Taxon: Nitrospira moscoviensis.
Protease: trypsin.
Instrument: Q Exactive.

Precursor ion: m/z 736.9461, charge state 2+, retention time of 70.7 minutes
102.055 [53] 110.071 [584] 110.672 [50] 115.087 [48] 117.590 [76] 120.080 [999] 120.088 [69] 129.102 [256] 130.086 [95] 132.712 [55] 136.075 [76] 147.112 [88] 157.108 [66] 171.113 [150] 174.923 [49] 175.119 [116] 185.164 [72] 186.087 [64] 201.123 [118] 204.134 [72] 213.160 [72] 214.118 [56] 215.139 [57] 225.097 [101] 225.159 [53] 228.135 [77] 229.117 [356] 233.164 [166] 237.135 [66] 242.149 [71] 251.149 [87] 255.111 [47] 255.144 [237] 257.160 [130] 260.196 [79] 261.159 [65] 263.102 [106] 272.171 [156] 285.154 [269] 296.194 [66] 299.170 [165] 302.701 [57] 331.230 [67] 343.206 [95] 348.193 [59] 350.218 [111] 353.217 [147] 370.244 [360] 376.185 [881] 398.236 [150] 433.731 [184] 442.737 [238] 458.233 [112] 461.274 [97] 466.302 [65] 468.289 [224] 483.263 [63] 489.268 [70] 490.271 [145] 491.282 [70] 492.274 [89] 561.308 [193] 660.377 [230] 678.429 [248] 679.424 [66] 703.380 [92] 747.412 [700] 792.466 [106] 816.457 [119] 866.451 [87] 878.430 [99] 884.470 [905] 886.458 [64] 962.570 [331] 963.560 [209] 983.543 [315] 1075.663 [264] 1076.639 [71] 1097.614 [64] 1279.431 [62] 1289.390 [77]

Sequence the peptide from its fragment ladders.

The precursor sits at m/z 736.9461 with charge 2+, so the neutral mass is 1471.878 Da.

Stepping through the y ions from the C-terminus, beginning from water plus a proton (19.018):
y1 147.112: +128.094 = K
y2 260.196: +113.084 = L/I
y3 331.230: +71.034 = A
y4 468.289: +137.059 = H
y6 678.429: +210.140 = maybe L/I + P; order not shown
y7 792.466: +114.037 = N
y9 962.570: +170.104 = maybe A + V, or G + L/I; order not shown
y10 1075.663: +113.093 = L/I
How far from the last y ion to MH+? 397.22 = residues not identified by this step

b series, read from the N-terminus, beginning at a proton (1.007):
b2 171.113: +170.106 = maybe A + V, or G + L/I; order not shown
b3 242.149: +71.036 = A
b4 299.170: +57.021 = G
b5 398.236: +99.066 = V

Putting the steps together: [170.106]AGVL[170.104]N[210.140]HALK. This is not a full sequence. Mass does not tell L from I, so L stands for either.

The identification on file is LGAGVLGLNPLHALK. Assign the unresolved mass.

170.106 Da is LG, whose residues add up to 170.106.
170.104 Da is GL, whose residues add up to 170.106.
210.140 Da is PL, whose residues add up to 210.137.
Total: 1471.887 Da calculated, 1471.878 Da from the precursor.

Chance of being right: 0.99
Fragment ions: y1 (147.112) | y2 (260.196) | y3 (331.230) | y4 (468.289) | y6 (678.429) | y7 (792.466) | y9 (962.570) | y10 (1075.663) | b2 (171.113) | b3 (242.149) | b4 (299.170) | b5 (398.236) | y1-H2O (129.102) | y1-NH3 (130.086) | a5 (370.244) | imm(H) (110.071)
Looks chimeric with: LDFLVHSVAFAPR, charge 2, m/z 736.40; its peaks: y1 (175.119) | b2 (229.117) | y2 (272.171) | y3 (343.206) | b3 (376.185) | b4 (489.268) | y4 (490.271) | y5 (561.308) | y6 (660.377) | y7 (747.412) | y8 (884.470) | y9 (983.543)